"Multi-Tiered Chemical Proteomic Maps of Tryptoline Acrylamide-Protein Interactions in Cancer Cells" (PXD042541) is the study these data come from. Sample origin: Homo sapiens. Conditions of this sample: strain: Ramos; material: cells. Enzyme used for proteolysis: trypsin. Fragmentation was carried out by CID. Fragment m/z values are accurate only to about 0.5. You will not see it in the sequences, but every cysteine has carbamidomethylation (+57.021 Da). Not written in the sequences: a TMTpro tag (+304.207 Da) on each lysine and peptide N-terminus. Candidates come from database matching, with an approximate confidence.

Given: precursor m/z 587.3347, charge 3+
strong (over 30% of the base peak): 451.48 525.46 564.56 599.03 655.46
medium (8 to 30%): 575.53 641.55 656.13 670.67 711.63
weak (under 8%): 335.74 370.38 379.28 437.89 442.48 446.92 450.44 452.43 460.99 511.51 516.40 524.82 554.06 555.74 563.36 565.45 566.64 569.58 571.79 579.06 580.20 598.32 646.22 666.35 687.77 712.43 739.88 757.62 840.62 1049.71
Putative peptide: HLDSYEFLK, probability 99%
Chemical formula: C70[13C]14H128N14[15N]4O22 | Precursor mass error: +1.2 ppm | Explained intensity: 79% | Backbone bonds with an ion: 7 of 8 | Neutral mass: 1758.982 Da | Stretches of unproven order: L2-D3
Ion assignments: 370.38 b4-H2O(2+) | 379.28 b4(2+) | 442.48 b1 | 451.48 y1 | 452.43 y1 13C | 460.99 b5(2+) | 516.40 b6-H2O(2+) | 525.46 b6(2+) | 564.56 y2 | 565.45 y2 13C | 599.03 b7(2+) | 655.46 b8(2+) | 670.67 b3 | 711.63 y3 | 712.43 y3 13C | 757.62 b4 | 840.62 y4 | 1049.71 b6